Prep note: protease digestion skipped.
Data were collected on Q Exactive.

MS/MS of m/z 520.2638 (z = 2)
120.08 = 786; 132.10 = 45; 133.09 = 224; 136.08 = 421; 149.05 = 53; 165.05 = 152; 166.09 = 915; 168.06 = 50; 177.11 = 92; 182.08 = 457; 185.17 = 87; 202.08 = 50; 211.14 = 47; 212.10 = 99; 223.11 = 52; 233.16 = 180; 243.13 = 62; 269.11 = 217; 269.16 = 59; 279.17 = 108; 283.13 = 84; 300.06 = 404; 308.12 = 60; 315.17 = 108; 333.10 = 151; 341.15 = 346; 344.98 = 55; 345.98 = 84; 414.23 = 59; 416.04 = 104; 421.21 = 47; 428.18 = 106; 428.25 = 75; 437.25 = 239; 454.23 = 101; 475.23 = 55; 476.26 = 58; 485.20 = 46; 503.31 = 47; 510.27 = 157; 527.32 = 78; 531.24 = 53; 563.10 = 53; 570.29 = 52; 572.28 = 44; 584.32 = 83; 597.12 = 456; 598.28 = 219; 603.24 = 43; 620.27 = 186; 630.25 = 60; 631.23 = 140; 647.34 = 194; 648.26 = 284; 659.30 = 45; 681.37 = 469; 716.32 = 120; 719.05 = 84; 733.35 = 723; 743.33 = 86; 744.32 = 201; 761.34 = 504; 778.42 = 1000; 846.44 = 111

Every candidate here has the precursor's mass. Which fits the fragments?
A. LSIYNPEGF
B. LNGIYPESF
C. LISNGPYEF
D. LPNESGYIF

D

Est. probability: 0.95
Fragment matches:
immonium Y: 136.08
y1: 166.09
b2: 211.14
y2: 279.17
internal SGY: 308.12
internal PNE: 341.15
internal SGYI: 421.21
internal PNES: 428.18
b4: 454.23
internal PNESG: 485.20
a6: 570.29
b6: 598.28
internal PNESGY: 648.26
a7: 733.35
b7-H2O: 743.33
b7-NH3: 744.32
b7: 761.34